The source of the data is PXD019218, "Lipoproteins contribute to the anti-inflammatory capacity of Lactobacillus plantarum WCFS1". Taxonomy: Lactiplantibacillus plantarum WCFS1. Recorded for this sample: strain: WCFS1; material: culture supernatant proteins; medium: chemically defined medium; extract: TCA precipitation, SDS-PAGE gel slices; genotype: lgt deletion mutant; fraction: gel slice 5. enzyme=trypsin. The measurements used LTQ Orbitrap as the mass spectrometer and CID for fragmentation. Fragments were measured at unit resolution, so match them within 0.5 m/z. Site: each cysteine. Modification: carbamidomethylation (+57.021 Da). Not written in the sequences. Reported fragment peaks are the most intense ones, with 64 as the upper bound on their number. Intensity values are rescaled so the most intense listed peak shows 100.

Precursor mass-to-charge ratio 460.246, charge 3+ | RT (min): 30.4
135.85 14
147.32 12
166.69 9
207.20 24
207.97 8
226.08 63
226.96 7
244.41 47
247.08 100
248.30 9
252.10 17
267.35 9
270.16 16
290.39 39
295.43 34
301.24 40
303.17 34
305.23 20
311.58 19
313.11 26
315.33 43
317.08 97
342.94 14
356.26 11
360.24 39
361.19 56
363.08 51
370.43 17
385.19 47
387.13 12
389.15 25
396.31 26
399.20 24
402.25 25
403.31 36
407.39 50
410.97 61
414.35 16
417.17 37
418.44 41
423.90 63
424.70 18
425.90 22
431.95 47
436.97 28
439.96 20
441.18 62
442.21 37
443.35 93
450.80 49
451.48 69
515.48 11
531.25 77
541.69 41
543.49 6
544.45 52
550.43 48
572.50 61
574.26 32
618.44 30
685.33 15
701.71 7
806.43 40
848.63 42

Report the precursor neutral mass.
Take the m/z, subtract 1.00728, multiply what remains by 3, and you get 1377.716 Da.

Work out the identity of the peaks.
y1 +K = 147.32; y3 +LG = 317.08; y5 +VD = 531.25; b3 +DGK = 301.24; b5 +LT = 515.48; b7^2 +GF = 360.24; b4-18 = 396.31; b4 or y4-18 = 414.35

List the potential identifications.
DGKLTGFEVDLGK - almost certain, 99%